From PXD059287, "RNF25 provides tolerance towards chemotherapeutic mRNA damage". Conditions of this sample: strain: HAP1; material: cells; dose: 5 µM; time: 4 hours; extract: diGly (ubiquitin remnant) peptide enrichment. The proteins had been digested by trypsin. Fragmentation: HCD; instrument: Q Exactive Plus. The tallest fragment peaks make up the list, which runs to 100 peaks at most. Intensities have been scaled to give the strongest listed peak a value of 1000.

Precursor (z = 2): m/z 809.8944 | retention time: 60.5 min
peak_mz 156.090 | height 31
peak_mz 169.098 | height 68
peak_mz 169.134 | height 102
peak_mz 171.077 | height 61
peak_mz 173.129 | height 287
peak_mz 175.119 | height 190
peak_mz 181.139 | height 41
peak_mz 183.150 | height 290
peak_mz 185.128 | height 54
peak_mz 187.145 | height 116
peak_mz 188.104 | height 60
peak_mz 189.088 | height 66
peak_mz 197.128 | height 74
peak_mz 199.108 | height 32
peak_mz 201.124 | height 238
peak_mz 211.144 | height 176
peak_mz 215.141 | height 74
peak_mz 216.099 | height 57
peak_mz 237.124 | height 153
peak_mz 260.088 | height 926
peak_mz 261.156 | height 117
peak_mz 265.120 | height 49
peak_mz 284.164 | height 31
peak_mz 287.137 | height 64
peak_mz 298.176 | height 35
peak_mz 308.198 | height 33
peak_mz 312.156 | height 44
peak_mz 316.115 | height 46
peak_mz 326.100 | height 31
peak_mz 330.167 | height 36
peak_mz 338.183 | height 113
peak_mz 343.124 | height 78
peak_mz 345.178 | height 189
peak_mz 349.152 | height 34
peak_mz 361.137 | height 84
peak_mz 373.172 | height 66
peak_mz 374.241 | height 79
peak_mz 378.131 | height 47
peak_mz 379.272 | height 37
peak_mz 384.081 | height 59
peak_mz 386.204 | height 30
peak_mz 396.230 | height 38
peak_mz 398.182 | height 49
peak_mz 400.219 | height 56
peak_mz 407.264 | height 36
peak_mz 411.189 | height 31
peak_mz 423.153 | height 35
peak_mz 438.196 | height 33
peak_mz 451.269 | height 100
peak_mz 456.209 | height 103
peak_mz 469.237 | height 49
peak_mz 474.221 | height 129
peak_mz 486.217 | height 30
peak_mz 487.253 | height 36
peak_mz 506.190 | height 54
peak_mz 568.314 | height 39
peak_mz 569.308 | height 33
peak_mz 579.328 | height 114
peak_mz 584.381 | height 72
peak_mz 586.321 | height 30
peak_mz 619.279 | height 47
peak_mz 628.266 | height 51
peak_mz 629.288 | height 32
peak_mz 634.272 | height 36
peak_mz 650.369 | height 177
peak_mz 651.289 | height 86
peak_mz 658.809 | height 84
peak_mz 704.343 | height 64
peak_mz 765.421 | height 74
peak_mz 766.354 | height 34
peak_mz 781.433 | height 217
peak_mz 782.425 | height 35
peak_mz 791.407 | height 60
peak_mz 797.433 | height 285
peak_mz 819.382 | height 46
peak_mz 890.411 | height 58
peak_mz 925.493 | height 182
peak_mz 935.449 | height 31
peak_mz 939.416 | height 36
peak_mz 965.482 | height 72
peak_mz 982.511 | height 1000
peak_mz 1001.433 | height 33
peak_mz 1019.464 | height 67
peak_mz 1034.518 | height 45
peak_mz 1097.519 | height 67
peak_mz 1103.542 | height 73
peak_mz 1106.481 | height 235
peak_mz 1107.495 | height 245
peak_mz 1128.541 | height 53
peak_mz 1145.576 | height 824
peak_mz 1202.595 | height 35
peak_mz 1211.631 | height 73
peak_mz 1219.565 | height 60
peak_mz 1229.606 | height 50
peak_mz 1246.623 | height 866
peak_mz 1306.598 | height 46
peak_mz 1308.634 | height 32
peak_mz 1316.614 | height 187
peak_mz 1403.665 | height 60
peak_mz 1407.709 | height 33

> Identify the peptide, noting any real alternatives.
SGDITYGQFAQLYR, secure

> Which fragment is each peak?
175.119 -> y1, 187.145 -> int(IT-CO), 197.128 -> int(IT-H2O), 215.141 -> int(IT), 237.124 -> int(TY-CO), 260.088 -> b3, 265.120 -> int(TY), 312.156 -> int(DIT-H2O), 330.167 -> int(DIT), 338.183 -> y2, 345.178 -> a4, 349.152 -> int(YGQ), 373.172 -> b4, 451.269 -> y3, 456.209 -> b5-H2O, 474.221 -> b5, 579.328 -> y4, 619.279 -> b6-H2O, 650.369 -> y5, 797.433 -> y6, 925.493 -> y7, 965.482 -> y8-NH3, 982.511 -> y8, 1128.541 -> y9-NH3, 1145.576 -> y9, 1229.606 -> y10-NH3, 1246.623 -> y10